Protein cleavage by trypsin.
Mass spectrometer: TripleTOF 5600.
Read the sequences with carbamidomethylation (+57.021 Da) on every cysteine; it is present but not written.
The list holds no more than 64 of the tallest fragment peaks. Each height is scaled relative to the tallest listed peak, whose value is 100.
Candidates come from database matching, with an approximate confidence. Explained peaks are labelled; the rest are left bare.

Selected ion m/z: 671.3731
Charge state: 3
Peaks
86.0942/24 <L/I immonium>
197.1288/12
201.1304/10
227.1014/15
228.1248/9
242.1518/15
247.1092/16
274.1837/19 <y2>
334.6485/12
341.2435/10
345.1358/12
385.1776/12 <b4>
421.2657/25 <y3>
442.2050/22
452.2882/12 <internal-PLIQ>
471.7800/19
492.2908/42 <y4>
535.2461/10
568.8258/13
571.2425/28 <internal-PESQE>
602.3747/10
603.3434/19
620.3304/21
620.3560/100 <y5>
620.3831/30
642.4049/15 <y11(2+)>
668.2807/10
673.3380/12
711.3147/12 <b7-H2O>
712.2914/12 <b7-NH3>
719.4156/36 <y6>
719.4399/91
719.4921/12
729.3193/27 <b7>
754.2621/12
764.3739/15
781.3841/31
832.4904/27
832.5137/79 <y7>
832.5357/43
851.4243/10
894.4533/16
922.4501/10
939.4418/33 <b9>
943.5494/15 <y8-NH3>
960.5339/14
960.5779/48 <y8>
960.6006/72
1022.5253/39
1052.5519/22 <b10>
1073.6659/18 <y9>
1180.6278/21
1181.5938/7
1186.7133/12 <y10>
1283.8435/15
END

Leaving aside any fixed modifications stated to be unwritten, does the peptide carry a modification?
No modification to report.

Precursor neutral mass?
The value is 2011.097 Da, the product of (m/z − 1.00728) and 3.

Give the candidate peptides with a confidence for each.
1. ASPESQEPLIQLVQAFVR - 0.99